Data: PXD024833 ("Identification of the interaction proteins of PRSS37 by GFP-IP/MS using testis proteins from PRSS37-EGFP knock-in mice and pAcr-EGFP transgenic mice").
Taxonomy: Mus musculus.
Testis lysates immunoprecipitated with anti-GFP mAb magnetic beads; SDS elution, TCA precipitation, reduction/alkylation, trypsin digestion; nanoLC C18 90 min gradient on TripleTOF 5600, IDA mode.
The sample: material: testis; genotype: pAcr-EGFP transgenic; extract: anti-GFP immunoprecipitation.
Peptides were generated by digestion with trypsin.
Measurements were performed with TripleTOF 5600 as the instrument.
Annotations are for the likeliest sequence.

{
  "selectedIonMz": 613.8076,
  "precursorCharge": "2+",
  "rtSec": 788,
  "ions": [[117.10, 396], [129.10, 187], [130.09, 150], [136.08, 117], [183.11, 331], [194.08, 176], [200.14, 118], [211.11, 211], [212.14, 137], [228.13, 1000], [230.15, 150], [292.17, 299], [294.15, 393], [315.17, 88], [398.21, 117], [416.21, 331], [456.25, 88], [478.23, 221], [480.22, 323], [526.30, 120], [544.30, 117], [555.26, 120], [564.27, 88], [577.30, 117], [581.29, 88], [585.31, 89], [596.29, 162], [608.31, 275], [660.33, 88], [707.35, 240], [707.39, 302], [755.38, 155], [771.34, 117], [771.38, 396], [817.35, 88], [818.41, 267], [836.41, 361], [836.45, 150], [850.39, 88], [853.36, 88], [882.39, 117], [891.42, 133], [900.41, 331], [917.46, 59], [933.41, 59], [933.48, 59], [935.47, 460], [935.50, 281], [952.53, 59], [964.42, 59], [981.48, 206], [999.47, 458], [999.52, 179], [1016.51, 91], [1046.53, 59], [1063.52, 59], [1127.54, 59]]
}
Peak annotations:
y2 +M[Oxidation]K 294.15
y4 +GE 480.22
y5 +K 608.31
y6 +Y 771.38
y7 +E 900.41
y8 +V 999.47
y9 +Q 1127.54
y9 2+ 564.27
b2 +VQ 228.13
b4 +VE 456.25
b8 933.48
y1-H2O 129.10
y1-NH3 130.09
y2-CH4SO 230.15
y4-CH4SO 416.21
y7-CH4SO 836.41
y7-H2O 882.39
y8-H2O 981.48
y9-H2O 2+ 555.26
b2-NH3 211.11
b9-CH4SO 1016.51
a2 200.14
imm. Y 136.08
Match: VQVEYKGEM[Oxidation]K
Certainty: 0.99
Other possibilities: n/a
Formula: C53H87N13O18S; Calculated monoisotopic mass: 1225.6013 Da; Intensity explained: 51%; Backbone bonds with an ion: 7 of 9; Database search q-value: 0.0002; Observed mass: 1225.601 Da; Order taken from the database: G7-E8, M9-K10